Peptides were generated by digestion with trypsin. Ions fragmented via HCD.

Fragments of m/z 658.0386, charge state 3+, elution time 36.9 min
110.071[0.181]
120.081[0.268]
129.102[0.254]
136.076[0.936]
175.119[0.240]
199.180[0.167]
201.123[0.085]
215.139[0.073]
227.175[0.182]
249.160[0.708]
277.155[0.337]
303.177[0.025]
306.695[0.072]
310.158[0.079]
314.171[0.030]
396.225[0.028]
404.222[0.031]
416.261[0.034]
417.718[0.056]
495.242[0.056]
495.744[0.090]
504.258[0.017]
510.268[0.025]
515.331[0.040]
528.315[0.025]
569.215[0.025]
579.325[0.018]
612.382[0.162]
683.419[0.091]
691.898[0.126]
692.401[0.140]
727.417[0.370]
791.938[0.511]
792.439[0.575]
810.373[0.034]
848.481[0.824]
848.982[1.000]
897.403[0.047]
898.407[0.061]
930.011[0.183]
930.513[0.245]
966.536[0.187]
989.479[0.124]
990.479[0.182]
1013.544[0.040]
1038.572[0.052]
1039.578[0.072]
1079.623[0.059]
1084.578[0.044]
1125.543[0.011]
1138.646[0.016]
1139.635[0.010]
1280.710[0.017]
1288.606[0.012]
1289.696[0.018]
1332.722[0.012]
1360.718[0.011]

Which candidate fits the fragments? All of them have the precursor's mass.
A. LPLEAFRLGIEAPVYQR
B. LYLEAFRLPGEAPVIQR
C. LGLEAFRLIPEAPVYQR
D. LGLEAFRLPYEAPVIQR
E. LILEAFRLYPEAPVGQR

Selected: B, LYLEAFRLPGEAPVIQR.

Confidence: 99%
Labelled peaks:
- imm F, 120.081
- imm Y, 136.076
- y1, 175.119
- a2, 249.160
- b2, 277.155
- y2, 303.177
- y5^2, 306.695
- internal-LEA, 314.171
- y3, 416.261
- internal-EAFR, 504.258
- y4, 515.331
- y5, 612.382
- y6, 683.419
- y12^2, 691.898
- y12^2+i, 692.401
- y13^2, 727.417
- y14^2, 791.938
- y14^2+i, 792.439
- y15^2, 848.481
- y15^2+i, 848.982
- y16^2, 930.011
- y16^2+i, 930.513
- y9, 966.536
- y10, 1079.623
- b11, 1289.696
- a12, 1332.722
- b12, 1360.718